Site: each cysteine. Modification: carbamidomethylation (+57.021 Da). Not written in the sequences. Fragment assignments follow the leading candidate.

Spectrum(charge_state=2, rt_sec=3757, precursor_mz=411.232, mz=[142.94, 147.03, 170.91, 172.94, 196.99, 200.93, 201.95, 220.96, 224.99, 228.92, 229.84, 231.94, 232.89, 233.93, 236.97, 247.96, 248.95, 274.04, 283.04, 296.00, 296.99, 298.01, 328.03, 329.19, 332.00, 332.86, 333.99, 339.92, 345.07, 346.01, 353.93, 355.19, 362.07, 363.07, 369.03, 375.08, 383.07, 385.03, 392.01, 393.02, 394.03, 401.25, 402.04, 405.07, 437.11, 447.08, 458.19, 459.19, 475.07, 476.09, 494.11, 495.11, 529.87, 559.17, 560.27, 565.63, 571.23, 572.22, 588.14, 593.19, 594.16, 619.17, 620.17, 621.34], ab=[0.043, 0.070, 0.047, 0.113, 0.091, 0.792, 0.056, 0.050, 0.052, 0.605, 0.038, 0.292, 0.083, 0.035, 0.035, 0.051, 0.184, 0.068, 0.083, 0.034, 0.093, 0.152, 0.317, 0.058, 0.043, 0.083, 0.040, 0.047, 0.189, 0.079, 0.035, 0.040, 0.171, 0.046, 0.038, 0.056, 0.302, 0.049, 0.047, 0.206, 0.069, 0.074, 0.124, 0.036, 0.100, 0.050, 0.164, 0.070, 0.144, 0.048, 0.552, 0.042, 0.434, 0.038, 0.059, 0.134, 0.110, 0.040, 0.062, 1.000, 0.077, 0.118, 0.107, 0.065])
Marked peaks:
mz,ion
200.93,a2
228.92,b2
274.04,y2
296.99,y5(2+)
328.03,b3
385.03,b4
402.04,p-H2O(2+)
437.11,y3
494.11,y4
495.11,y4+i
593.19,y5
594.16,y5+i
619.17,a6
Plausible peptides:
1. DIVGYVR | probable
Modifications: none
Elemental formula: C37H60N10O11
Calculated mass: 820.4443 Da
Matched intensity: 46%
Backbone bonds with an ion: 4 of 6
Organism: Escherichia coli
Precursor neutral mass: 820.449 Da

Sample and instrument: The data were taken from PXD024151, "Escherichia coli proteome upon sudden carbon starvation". Organism(s): Escherichia coli. Sample conditions: material: cells. Enzyme used for proteolysis: trypsin. Recorded with CID fragmentation (instrument: LTQ Orbitrap Elite). Fragment masses are of low resolution, good to about 0.5 m/z.